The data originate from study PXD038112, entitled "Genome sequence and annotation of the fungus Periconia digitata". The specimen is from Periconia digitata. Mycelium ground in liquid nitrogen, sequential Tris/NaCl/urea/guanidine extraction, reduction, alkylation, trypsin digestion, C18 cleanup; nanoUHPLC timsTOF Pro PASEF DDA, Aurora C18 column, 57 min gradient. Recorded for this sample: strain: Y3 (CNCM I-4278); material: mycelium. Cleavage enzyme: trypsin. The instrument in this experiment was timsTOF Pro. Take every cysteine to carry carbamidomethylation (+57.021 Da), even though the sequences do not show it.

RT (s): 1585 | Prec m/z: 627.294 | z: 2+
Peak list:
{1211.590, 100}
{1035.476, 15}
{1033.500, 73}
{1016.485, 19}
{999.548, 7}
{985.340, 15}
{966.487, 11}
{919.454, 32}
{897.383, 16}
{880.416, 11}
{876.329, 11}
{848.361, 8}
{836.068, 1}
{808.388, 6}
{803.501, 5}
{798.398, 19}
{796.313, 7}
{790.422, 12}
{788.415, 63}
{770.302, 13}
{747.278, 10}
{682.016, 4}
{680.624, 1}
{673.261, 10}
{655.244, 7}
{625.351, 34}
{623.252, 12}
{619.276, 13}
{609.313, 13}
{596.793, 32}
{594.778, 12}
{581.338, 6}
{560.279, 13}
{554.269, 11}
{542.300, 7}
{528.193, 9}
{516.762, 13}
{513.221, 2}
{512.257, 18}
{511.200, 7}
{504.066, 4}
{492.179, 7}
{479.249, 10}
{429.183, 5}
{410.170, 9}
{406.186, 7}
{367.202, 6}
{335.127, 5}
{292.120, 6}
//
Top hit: GYNMYTYITK
Probability correct: 0.90
Mods: none | Molecular formula: C58H84N12O17S | Calculated monoisotopic mass: 1252.5798 Da | Matched intensity: 33% | Cleavages seen: 4 of 9 | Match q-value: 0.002 | Protein: S-formylglutathione hydrolase (PDIGIT_LOCUS8975, A0A9W4XWE6) | Position in protein: 154-163
Peak assignments: 479.249 int TYIT, 625.351 y5, 788.415 y6, 876.329 b7-NH3, 919.454 y7, 1016.485 y8-NH3, 1033.500 y8